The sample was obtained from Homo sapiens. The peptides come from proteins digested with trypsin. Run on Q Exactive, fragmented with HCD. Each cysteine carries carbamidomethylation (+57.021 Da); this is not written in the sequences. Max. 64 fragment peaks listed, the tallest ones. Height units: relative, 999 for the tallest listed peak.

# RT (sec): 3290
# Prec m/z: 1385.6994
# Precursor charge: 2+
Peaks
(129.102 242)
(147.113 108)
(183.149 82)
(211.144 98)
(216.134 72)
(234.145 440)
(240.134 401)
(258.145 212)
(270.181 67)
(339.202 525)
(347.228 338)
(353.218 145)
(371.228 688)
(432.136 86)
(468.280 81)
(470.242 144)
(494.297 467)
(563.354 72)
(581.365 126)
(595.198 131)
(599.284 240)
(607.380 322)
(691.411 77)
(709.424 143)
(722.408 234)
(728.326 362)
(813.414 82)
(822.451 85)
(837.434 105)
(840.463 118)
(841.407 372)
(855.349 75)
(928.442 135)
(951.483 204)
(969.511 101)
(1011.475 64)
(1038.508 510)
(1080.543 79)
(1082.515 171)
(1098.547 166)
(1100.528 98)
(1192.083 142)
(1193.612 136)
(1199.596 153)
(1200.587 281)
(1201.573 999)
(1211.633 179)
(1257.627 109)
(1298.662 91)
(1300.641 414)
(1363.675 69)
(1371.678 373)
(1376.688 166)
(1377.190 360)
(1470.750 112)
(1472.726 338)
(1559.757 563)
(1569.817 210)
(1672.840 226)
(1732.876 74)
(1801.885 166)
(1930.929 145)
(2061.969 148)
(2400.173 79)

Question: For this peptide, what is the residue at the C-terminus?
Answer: K = lysine.

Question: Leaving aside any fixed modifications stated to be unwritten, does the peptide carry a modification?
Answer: Modifications to report: none.

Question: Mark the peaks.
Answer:
- y1, 147.113
- y2, 234.145
- y3, 347.228
- y4, 494.297
- y5, 607.380
- y6, 722.408
- y7, 837.434
- y8, 951.483
- y9, 1038.508
- y10, 1201.573
- y11, 1300.641
- y12, 1371.678
- y13, 1472.726
- y14, 1559.757
- y15, 1672.840
- y16, 1801.885
- y17, 1930.929
- y18, 2061.969
- y21, 2400.173
- y21++, 1200.587
- b2, 258.145
- b3, 371.228
- b4, 468.280
- b5, 581.365
- b6, 709.424
- b7, 840.463
- b8, 969.511
- b9, 1098.547
- b10, 1211.633
- b11, 1298.662
- b13, 1470.750
- b14, 1569.817
- b15, 1732.876
- b19++, 1082.515
- y1-H2O, 129.102
- y2-H2O, 216.134
- b2-H2O, 240.134
- b3-H2O, 353.218
- b5-H2O, 563.354
- b6-H2O, 691.411
- b7-H2O, 822.451
- b9-H2O, 1080.543
- b10-H2O, 1193.612
- precursor-H2O++, 1376.688
- precursor-NH3++, 1377.190
- internal IP-CO, 183.149
- internal IP, 211.144
- internal PLQ, 339.202
- internal SNDD, 432.136
- internal PLQM, 470.242
- internal PLQME, 599.284
- internal PLQMEE, 728.326

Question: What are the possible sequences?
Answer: EKIPLQMEELSTAVYSNDDLFISK (99%)